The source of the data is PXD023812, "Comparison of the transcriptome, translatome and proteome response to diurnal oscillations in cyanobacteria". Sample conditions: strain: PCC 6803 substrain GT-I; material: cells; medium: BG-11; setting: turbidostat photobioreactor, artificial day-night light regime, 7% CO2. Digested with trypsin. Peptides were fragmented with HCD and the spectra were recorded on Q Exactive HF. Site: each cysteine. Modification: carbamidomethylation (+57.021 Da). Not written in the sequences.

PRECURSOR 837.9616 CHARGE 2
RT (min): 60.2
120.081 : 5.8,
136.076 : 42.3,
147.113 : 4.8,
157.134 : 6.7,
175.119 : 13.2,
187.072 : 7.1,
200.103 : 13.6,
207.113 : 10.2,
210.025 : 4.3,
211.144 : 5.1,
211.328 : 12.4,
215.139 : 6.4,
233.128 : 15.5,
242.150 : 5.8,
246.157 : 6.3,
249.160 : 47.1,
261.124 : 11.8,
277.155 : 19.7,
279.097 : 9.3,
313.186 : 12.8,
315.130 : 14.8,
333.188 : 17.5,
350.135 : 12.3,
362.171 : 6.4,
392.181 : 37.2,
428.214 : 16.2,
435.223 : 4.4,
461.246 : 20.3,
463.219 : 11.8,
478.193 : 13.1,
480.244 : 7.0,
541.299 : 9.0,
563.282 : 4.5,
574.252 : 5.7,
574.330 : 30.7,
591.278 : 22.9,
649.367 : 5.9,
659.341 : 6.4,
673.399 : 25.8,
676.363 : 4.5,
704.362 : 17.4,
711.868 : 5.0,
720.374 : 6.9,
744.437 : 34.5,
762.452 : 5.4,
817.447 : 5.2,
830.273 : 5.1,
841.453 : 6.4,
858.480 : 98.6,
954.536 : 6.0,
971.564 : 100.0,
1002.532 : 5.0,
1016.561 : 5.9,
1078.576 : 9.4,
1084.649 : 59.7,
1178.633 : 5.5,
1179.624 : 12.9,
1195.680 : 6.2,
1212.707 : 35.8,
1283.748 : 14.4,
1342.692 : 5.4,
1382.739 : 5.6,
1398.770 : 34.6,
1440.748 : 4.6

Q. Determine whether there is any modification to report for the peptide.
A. No reportable modification.

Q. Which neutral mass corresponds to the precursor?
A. Take the m/z, subtract 1.00728, multiply what remains by 2, and you get 1673.909 Da.

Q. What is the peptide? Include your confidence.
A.
- IYDAQLLNAVLQSAR (confidence 99%)

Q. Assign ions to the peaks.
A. 175.119 is y1 +R; 246.157 is y2 +A; 333.188 is y3 +S; 461.246 is y4 +Q; 574.330 is y5 +L; 673.399 is y6 +V; 744.437 is y7 +A; 858.480 is y8 +N; 971.564 is y9 +L; 1084.649 is y10 +L; 1212.707 is y11 +Q; 1283.748 is y12 +A; 1398.770 is y13 +D; 277.155 is b2 +IY; 392.181 is b3 +D; 463.219 is b4 +A; 591.278 is b5 +Q; 704.362 is b6 +L; 817.447 is b7 +L; 1002.532 is b9 +NA; 841.453 is y8-NH3; 954.536 is y9-NH3; 1195.680 is y11-NH3; 574.252 is b5-NH3; 249.160 is a2; 435.223 is a4; 563.282 is a5; 676.363 is a6; 187.072 is int(DA); 200.103 is int(AQ); 242.150 is int(QL); 279.097 is int(YD); 313.186 is int(AQL); 315.130 is int(DAQ); 350.135 is int(YDA); 428.214 is int(DAQL); 478.193 is int(YDAQ); 136.076 is Imm-Y

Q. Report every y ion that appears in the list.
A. y1, y2, y3, y4, y5, y6, y7, y8, y9, y10, y11, y12 and y13.

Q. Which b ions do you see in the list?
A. b2, b3, b4, b5, b6, b7 and b9.